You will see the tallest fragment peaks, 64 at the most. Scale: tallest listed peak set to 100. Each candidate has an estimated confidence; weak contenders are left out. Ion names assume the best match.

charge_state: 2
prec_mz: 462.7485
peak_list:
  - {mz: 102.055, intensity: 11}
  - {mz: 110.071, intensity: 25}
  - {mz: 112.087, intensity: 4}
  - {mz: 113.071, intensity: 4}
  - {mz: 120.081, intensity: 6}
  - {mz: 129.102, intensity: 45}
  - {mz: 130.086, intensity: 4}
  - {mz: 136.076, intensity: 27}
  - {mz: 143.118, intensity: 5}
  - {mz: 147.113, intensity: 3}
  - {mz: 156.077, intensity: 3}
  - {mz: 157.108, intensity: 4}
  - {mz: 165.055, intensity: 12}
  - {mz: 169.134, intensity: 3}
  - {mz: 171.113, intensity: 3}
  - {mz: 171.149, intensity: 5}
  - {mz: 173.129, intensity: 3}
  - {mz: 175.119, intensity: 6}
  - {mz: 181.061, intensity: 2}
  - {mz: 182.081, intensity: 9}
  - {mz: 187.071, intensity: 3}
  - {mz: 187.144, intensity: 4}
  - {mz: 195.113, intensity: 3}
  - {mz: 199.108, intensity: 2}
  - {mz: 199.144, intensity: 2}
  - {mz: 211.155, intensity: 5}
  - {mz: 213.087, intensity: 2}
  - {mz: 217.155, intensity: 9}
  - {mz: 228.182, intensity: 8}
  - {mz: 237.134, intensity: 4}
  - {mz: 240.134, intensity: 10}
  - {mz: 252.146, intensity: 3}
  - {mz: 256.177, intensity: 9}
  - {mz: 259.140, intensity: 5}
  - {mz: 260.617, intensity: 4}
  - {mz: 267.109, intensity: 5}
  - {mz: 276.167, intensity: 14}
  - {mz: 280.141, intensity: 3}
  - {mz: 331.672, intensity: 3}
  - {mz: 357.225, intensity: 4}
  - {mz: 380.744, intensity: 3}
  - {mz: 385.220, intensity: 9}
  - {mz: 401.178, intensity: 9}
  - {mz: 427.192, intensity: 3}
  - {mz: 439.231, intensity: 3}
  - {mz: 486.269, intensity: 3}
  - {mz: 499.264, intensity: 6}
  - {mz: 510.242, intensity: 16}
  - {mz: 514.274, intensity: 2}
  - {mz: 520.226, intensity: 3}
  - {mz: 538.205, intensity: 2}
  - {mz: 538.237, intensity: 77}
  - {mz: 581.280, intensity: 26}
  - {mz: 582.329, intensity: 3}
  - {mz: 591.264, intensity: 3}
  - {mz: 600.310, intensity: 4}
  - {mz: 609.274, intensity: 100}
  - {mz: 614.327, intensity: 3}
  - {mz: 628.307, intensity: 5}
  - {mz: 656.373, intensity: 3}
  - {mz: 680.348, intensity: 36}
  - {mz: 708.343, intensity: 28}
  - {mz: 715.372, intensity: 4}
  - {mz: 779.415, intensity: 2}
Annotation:
- 102.055: a1
- 110.071: imm H
- 112.087: imm R-NH3
- 143.118: internal AV-CO
- 171.113: internal AV
- 199.144: y2-H2O
- 217.155: y2
- 260.617: b4-H2O^2+
- 401.178: b3
- 510.242: a4
- 520.226: b4-H2O
- 538.237: b4
- 581.280: a5
- 591.264: b5-H2O
- 609.274: b5
- 680.348: a6
- 708.343: b6
Call: ERDHAVVV
Certainty: fairly high, 95%
Mods: none
Molecular formula: C39H65N13O13
Calculated monoisotopic mass: 923.4825 Da
Precursor mass error: -0.0 ppm
Intensity explained: 57%
Backbone bonds with an ion: 4 of 7
Source protein: rRNA 2'-O-methyltransferase fibrillarin (fib-1, Q22053)
Location: 334-341
Organism: Caenorhabditis elegans
Residues the ladder does not order: E1-D3

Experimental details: Sample source (organism): Caenorhabditis elegans. Conditions of this sample: strain: syp-4::ha(ie29); gfp::cosa-1(meIs8); genotype: HA-tagged SYP-4, GFP-tagged COSA-1; material: meiotic nuclei from germline; time: young adult (48 hours after L1); medium: peptone-enriched nematode growth medium with E. coli OP50; treatment: bait: anti-HA antibody (SYP-4::HA); extract: anti-HA immunoprecipitation, in-gel digestion. Proteolysis: chymotrypsin.